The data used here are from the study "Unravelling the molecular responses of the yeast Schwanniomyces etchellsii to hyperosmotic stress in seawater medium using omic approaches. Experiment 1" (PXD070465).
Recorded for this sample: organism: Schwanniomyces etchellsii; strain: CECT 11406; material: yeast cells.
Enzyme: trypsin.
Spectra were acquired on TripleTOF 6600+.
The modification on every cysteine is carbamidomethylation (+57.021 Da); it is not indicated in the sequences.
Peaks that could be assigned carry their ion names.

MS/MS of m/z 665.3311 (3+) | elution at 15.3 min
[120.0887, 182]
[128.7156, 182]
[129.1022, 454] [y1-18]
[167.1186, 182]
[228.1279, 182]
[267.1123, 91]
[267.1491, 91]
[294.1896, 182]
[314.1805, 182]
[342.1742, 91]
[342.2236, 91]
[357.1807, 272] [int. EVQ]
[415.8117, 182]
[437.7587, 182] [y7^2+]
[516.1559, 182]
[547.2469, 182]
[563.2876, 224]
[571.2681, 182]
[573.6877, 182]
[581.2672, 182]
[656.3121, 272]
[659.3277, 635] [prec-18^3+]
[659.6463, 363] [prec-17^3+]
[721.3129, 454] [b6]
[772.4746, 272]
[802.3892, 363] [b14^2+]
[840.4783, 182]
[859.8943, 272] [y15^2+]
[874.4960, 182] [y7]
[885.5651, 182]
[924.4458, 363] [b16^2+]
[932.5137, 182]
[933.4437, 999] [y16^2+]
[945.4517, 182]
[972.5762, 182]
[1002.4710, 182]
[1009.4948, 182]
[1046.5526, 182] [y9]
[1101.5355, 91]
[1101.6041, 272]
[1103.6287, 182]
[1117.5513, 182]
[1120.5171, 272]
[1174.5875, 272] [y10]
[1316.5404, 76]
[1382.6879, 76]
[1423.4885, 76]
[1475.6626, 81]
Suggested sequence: KFNDSEVQGDAKHFPFK
Confidence: very strong
Formula: C91H132N24O27
Precursor mass error: +1.0 ppm
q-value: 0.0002
Order not fixed by the main ion series: N3-E6, G9-D10, A11-F14, P15-F16